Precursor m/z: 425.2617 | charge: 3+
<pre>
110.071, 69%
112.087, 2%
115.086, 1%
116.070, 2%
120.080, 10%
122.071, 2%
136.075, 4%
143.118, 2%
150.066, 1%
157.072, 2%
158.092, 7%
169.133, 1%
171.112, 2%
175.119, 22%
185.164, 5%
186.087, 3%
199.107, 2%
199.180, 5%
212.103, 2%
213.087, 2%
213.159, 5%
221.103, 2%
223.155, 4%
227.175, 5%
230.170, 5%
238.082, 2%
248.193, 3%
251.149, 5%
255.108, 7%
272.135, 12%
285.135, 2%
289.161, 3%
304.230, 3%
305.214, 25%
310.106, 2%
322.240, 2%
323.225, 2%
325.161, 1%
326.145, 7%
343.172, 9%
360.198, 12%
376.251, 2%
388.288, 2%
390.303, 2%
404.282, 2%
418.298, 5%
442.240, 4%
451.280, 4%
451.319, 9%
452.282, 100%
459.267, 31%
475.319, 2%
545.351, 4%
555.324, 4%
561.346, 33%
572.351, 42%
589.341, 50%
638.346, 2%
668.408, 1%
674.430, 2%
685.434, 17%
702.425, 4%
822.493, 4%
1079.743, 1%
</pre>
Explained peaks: [(175.119, "y1 +R"), (289.161, "y2 +N"), (360.198, "y3 +A"), (459.267, "y4 +V"), (572.351, "y5 +L"), (685.434, "y6 +L"), (822.493, "y7 +H"), (452.282, "b1 +[TMTpro]-F"), (589.341, "b2 +H"), (702.425, "b3 +L"), (158.092, "y1-NH3"), (272.135, "y2-NH3"), (343.172, "y3-NH3"), (442.240, "y4-NH3"), (555.324, "y5-NH3"), (668.408, "y6-NH3"), (561.346, "a2"), (674.430, "a3"), (143.118, "int VA-CO"), (171.112, "int VA"), (185.164, "int LV-CO"), (186.087, "int AN"), (199.180, "int LL-CO"), (213.159, "int LV"), (223.155, "int HL-CO"), (227.175, "int LL"), (251.149, "int HL"), (110.071, "Imm-H"), (112.087, "Imm-R-NH3"), (120.080, "Imm-F"), (305.214, "whole tag")]
Leading candidate: [TMTpro]-FHLLVANR (99%)
Mods: a TMTpro tag on the N-terminus | Molecular formula: C53[13C]7H97N15[15N]2O13 | Calculated mass: 1272.7627 Da | Precursor mass error: +0.4 ppm | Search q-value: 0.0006 | Order not fixed by the main ion series: none

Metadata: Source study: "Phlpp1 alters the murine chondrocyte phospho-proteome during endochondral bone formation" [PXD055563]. Sample: Mus musculus. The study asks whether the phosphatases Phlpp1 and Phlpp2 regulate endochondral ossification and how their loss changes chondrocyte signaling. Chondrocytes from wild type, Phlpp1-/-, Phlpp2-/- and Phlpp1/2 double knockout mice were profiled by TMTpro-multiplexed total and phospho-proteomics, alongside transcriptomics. Sample details: material: chondrocytes; extract: total protein (unenriched); fraction: 11. Digested with trypsin. The experiment used Orbitrap Fusion Lumos as its mass spectrometer.